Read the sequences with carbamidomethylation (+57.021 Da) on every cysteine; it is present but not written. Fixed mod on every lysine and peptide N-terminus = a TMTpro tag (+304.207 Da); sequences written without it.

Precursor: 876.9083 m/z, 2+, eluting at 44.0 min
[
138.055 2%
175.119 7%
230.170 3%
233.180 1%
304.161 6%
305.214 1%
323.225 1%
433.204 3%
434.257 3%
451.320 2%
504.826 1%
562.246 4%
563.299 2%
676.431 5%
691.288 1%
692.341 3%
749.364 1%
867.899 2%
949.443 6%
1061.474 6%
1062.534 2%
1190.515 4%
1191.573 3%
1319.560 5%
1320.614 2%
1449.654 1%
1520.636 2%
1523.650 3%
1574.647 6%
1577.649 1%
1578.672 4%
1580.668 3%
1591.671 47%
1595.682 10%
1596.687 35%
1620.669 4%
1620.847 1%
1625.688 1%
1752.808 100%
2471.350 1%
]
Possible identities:
  EEEGEALEEEER (0.99)
Modifications: only the fixed ones; Monoisotopic mass: 1751.8022 Da; Explained intensity: 55%; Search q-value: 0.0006; Source protein: Brevican core protein (Bcan, P55068); Location: 442-453; Precursor neutral mass: 1751.802 Da; Cleavage: one end was not made by the enzyme; Order not fixed by the main ion series: E5-A6
Peak annotations: y1 at 175.119, y2 at 304.161, whole tag at 305.214, y3 at 433.204, b1 at 434.257, y4 at 562.246, b2 at 563.299, y5 at 691.288, b3 at 692.341, b4 at 749.364, parent-H2O^2 at 867.899, b6 at 949.443, y9 at 1061.474, b7 at 1062.534, y10 at 1190.515, b8 at 1191.573, y11 at 1319.560, b9 at 1320.614, b10 at 1449.654, parent at 1752.808

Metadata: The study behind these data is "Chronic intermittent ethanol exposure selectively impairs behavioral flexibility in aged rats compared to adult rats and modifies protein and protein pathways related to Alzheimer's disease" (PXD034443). The sample originates from Rattus norvegicus. Experimental condition: material: hippocampus; time: young adult (8 weeks old at start); tmt mix: ethanol gavage and water gavage rats; fraction: 8. enzyme=trypsin. The mass spectrometer used for acquisition was Q Exactive HF.